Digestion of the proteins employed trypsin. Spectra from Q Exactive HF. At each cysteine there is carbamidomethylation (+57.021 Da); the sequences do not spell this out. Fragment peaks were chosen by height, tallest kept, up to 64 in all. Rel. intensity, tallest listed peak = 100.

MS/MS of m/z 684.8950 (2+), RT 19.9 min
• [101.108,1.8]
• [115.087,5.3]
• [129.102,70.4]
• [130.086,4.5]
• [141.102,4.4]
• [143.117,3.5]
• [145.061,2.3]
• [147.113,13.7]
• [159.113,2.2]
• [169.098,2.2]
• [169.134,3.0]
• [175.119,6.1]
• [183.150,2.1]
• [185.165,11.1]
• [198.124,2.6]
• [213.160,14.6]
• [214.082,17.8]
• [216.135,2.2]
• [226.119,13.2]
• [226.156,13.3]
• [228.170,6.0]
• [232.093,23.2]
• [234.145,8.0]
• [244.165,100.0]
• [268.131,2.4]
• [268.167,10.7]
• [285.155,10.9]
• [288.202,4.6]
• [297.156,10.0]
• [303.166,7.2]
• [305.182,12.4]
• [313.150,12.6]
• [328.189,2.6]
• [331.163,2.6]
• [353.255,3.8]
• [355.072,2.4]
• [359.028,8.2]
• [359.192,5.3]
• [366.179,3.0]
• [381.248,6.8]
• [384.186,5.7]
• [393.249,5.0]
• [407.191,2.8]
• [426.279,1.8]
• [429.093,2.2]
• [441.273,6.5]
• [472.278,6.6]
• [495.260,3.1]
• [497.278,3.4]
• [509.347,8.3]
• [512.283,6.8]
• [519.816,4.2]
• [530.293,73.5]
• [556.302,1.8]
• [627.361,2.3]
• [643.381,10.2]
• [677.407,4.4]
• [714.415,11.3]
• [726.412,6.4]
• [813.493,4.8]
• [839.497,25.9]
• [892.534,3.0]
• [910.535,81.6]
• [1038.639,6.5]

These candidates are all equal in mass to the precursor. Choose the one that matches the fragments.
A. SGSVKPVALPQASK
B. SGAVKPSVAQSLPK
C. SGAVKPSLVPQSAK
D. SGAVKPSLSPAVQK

A; SGSVKPVALPQASK. Compare the matched b and y ions: 17 for A, 5 for B, 5 for C and 2 for D.

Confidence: almost certain
Peak annotations: 101.108 [immonium K], 129.102 [y1-H2O], 130.086 [y1-NH3], 145.061 [b2], 147.113 [y1], 198.124 [PQ-CO internal], 214.082 [b3-H2O], 216.135 [y2-H2O], 226.119 [PQ internal], 226.156 [KP internal], 228.170 [VK internal], 232.093 [b3], 234.145 [y2], 268.167 [PVA internal], 297.156 [PQA internal], 303.166 [a4], 305.182 [y3], 313.150 [b4-H2O], 328.189 [b7(2+)], 331.163 [b4], 381.248 [PVAL internal], 384.186 [PQAS internal], 512.283 [y5-H2O], 519.816 [y10(2+)], 530.293 [y5], 556.302 [b6], 643.381 [y6], 714.415 [y7], 726.412 [b8], 813.493 [y8], 839.497 [b9], 892.534 [y9-H2O], 910.535 [y9], 1038.639 [y10]